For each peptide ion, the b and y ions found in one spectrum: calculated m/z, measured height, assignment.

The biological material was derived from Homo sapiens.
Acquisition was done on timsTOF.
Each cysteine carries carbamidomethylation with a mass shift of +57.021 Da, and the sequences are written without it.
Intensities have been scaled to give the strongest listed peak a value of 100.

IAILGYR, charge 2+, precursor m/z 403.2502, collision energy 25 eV
298.213 12 b3
338.182 10 y2
395.204 62 y3
411.297 11 b4
508.288 90 y4
621.372 100 y5
692.409 74 y6

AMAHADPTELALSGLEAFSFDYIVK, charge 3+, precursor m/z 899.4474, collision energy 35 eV
519.240 74 b10^2
611.300 25 b12^2
637.356 40 y5
654.816 45 b13^2
739.869 62 b15^2
784.424 24 y6
804.390 30 b16^2
839.909 100 b17^2
871.456 40 y7
924.388 25 b9
1018.524 44 y8
1037.472 46 b10
1089.562 22 y9
1218.604 27 y10
1221.593 15 b12
1308.625 23 b13
1331.688 44 y11
1388.710 15 y12

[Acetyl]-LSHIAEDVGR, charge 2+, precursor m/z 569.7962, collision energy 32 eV
331.209 55 y3
380.193 100 b3
493.277 90 b4
564.314 43 b5
575.278 47 y5
646.315 29 y6
693.357 82 b6
759.400 48 y7
896.458 39 y8
907.452 28 b8
983.490 63 y9

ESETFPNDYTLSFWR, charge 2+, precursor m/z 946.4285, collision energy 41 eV
346.124 58 b3
361.198 34 y2
447.172 39 b4
508.267 42 y3
594.241 100 b5
595.299 49 y4
708.383 42 y5
805.336 51 b7
809.430 76 y6
920.363 89 b8
972.494 33 y7
1083.427 21 b9
1087.521 34 y8
1184.474 30 b10
1201.564 50 y9
1297.558 35 b11
1298.616 71 y10
1445.685 32 y11
1531.659 39 b13

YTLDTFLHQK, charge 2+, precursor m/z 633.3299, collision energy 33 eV
265.118 100 b2
378.202 24 b3
493.229 35 b4
672.383 35 y5
773.430 57 y6
888.457 23 y7
1001.541 61 y8
1102.589 22 y9

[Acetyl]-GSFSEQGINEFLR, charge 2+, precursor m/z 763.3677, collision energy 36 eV
334.140 100 b3
421.172 59 b4
435.271 21 y3
564.314 38 y4
678.273 38 b6
678.357 63 y5
735.294 80 b7
791.441 46 y6
848.462 93 y7
976.521 41 y8
1091.464 33 b10
1105.564 44 y9
1192.596 75 y10

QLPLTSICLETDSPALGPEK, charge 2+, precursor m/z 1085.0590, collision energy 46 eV
339.203 68 b3
373.208 99 y3
430.230 100 y4
452.287 92 b4
543.314 89 y5
553.334 99 b5
614.351 66 y6
640.366 42 b6
711.404 88 y7
753.451 77 b7
798.436 50 y8
913.463 47 y9
1014.510 39 y10
1026.565 85 b9
1143.553 29 y11
1155.608 35 b10
1256.637 75 y12
1256.656 43 b11
1371.682 35 b12

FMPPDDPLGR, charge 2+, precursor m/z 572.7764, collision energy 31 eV
279.116 35 b2
442.277 50 y4
557.304 73 y5
672.331 50 y6
769.384 100 y7
866.437 70 y8

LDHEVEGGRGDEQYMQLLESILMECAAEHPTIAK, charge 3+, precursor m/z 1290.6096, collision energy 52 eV
529.334 37 y5
594.288 39 b5
666.393 59 y6
735.858 57 y13^2
795.436 52 y7
937.510 43 y9
979.439 100 b17^2
1226.583 57 y11
1574.249 59 y28^2

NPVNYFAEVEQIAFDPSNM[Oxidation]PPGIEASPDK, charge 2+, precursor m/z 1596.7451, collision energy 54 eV
359.193 42 y3
446.225 100 y4
588.278 31 b5
735.346 54 b6
806.383 48 b7
1010.515 37 y10
1157.551 17 y11
1163.537 57 b10
1404.679 32 b12
1455.678 37 y14
1475.717 32 b13

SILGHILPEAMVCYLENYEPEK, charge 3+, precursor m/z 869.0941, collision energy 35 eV
373.208 100 y3
480.779 36 b9^2
502.251 18 y4
516.298 45 b10^2
581.818 67 b11^2
592.777 79 y9^2
621.372 31 b6
631.352 18 b12^2
665.314 27 y5
672.792 31 y10^2
711.368 63 b13^2
722.327 29 y11^2
734.456 35 b7
779.357 14 y6
787.847 45 y12^2
792.899 47 b14^2
823.365 31 y13^2
849.441 30 b15^2
908.400 37 y7
913.963 40 b16^2
936.413 36 y15^2
960.551 16 b9
970.984 22 b17^2
992.955 25 y16^2
1021.484 28 y8
1031.588 16 b10
1052.516 23 b18^2
1117.037 29 b19^2
1118.027 47 y18^2
1162.629 23 b11
1184.547 36 y9
1261.697 17 b12
1344.578 23 y10
1421.728 23 b13
1443.646 14 y11
1574.687 18 y12

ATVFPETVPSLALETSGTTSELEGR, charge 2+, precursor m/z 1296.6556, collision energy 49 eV
419.229 100 b4
645.324 61 b6
746.372 40 b7
845.440 69 b8
892.437 37 y8
1137.538 35 y11
1142.609 29 b11
1213.646 43 b12
1266.581 49 y12
1563.786 66 y15

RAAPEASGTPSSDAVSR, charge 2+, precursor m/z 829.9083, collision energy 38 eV
432.257 94 y4
525.278 97 b5
547.283 53 y5
596.315 100 b6
841.416 92 b9
976.469 48 y10
1227.560 85 b13

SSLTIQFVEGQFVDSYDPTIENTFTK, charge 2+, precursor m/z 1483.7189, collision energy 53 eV
496.277 100 y4
610.320 28 y5
630.346 37 b6
739.362 44 y6
777.414 28 b7
876.483 68 b8
1005.525 33 b9
1050.547 49 y9
1165.573 29 y10
1328.637 65 y11
1415.669 33 y12
1436.742 21 b13